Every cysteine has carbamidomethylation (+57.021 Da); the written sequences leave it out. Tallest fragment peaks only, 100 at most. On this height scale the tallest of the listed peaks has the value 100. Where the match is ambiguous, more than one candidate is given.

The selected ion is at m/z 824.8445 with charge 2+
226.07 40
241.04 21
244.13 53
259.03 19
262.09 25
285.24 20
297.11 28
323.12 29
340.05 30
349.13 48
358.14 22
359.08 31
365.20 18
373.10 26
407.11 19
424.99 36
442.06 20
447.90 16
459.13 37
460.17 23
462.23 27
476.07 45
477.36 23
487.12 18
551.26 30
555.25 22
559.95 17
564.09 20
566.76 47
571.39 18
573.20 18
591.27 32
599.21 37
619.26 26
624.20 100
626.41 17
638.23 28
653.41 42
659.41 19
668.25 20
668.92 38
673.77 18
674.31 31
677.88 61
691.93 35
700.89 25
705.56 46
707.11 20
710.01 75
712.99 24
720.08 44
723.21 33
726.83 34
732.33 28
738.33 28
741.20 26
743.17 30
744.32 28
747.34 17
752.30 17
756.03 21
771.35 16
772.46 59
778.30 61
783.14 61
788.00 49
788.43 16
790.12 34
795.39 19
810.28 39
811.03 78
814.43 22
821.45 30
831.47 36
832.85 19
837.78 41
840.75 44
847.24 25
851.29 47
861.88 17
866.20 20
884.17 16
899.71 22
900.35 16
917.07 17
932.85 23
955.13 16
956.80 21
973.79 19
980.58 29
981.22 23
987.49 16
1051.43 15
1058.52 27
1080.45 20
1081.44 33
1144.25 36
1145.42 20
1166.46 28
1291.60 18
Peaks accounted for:
m/z 262.09: y2 +DK
m/z 349.13: y3 +S
m/z 462.23: y4 +I
m/z 591.27: y5 +E
m/z 738.33: y6 +M[Oxidation]
m/z 981.22: y8 +EN
m/z 1144.25: y9 +Y
m/z 1291.60: y10 +F
m/z 244.13: b2 +EN
m/z 358.14: b3 +N
m/z 668.25: b5 +FY
m/z 1058.52: b8 +ENM[Oxidation]
m/z 226.07: b2-H2O
m/z 340.05: b3-H2O
m/z 487.12: b4-H2O
m/z 573.20: y5-H2O or y9²⁺
m/z 1145.42: y9 iso1
Proposed sequence: ENNFYENM[Oxidation]EISDK
Match confidence: probable, 90%
Mods: oxidation on M8 | Chemical formula: C69H101N17O28S | Error: +1.3 ppm | Matched intensity: 16% | Cleavages seen: 9 of 12 | Species: Trichodesmium erythraeum | Neutral mass: 1647.674 Da

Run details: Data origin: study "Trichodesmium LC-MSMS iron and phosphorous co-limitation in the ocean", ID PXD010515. Origin (species): Trichodesmium erythraeum IMS101. Conditions of this sample: strain: IMS101. The digesting enzyme was trypsin. The mass spectrometer was Orbitrap Fusion. Fragment m/z values are accurate only to about 0.5.